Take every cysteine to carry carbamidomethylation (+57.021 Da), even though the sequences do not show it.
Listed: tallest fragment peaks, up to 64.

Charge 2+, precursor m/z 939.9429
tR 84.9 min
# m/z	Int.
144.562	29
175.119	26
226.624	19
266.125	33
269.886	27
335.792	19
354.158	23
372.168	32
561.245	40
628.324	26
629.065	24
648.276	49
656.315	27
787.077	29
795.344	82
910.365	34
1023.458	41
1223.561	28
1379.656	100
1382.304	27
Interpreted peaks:
- y1 +R, 175.119
- y4 +PCE, 561.245
- y5 +S, 648.276
- y6 +F, 795.344
- y7 +D, 910.365
- y8 +I, 1023.458
- y10 +SL, 1223.561
- y12 +GV, 1379.656
- b3 +FSH, 372.168
- b6 +QGV, 656.315
- b3-H2O, 354.158
- internal-HQ, 266.125
Peptide matches:
1. FSHQGVSLIDFSPCER (near certain, 99%)
Modified residues: only the fixed ones
Elemental formula: C82H123N23O26S
Precursor mass error: -0.9 ppm
Bond coverage: 9 of 15
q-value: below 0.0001
Neutral mass: 1877.871 Da
Order taken from the database: F1-H3, G5-V6, S7-L8, P13-E15

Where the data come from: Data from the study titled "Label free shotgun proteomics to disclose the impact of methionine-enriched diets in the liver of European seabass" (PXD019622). This one is from Dicentrarchus labrax. Protease: trypsin. Analysis was carried out on Q Exactive.